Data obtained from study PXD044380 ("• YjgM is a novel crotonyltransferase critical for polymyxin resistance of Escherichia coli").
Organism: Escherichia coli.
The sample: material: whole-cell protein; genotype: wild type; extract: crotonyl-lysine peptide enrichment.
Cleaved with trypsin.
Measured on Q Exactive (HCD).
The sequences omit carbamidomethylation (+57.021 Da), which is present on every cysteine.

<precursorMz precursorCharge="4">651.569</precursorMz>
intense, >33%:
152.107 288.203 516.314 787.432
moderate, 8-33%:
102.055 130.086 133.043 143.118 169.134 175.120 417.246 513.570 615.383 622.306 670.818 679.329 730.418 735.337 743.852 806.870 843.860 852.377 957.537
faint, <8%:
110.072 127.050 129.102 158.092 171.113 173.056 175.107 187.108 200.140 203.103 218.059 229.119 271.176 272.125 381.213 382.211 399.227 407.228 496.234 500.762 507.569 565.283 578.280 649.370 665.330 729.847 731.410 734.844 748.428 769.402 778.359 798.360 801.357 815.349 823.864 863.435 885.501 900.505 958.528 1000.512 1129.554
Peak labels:
mz,ion
787.43,y7
516.31,y4
288.20,y2
615.38,y5
679.33,b11^2+
743.85,b12^2+
417.25,y3
852.38,b14^2+
622.31,b10^2+
175.12,y1
730.42,y6
143.12,internal GI-CO
133.04,C(cam) immonium
957.54,y9
102.06,E immonium
843.86,b14-NH3^2+
670.82,b11-NH3^2+
735.34,b12-NH3^2+
734.84,b12-H2O^2+
823.86,b13^2+
110.07,H immonium
399.23,b3
272.13,internal GDV
885.50,b7
649.37,b5
203.10,b2
271.18,y2-NH3
731.41,b6-NH3
815.35,b13-NH3^2+
565.28,b9^2+
229.12,internal VE
1129.55,b9
748.43,b6
1000.51,b8
900.51,y8
381.21,b3-H2O
218.06,internal CG
500.76,b8^2+
158.09,y1-NH3
171.11,internal GI
496.23,b12^3+
173.06,internal GD
175.11,a2
Proposed peptides: {"TTK[+68.0262]LHVHDENNECGIGDVVEIR": 0.99}
PTMs: crotonylation on K3
Chemical formula: C109H175N33O39S
Calculated monoisotopic mass: 2602.2446 Da
Bonds covered: 19 of 21
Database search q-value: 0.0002
From protein: Small ribosomal subunit protein uS17 (rpsQ, P0AG65)
Position in protein: 41-62
Observed mass: 2602.247 Da
Order taken from the database: L4-H5